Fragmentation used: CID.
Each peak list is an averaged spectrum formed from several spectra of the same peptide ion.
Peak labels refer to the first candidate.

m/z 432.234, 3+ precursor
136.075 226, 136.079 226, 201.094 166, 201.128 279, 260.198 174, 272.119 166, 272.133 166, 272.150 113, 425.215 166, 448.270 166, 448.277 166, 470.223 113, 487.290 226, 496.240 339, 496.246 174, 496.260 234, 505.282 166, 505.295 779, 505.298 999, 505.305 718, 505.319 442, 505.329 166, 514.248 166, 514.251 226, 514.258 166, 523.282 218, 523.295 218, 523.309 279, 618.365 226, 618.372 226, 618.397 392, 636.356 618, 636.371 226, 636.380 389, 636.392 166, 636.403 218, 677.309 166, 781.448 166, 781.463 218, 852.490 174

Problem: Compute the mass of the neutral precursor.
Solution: 1293.680 Da, from (m/z − 1.00728) × 3.

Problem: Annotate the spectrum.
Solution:
505.298  y5
496.240  b5-H2O
136.075  Imm-Y
487.290  y5-H2O
514.251  b5
260.198  y2
852.490  y8
272.119  int(AEA)
448.277  y4
677.309  b6
781.448  y7

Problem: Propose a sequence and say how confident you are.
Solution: EIAEAYLGSTIK
Confidence in the match: 99%

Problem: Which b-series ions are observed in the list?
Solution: b5 and b6.

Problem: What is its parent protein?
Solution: Heat shock 70 kDa protein (HSP70, P11143), residues 131 to 142.

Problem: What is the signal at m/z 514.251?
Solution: It is b5 at m/z 514.251: the first 5 residues (EIAEA), charge 1+.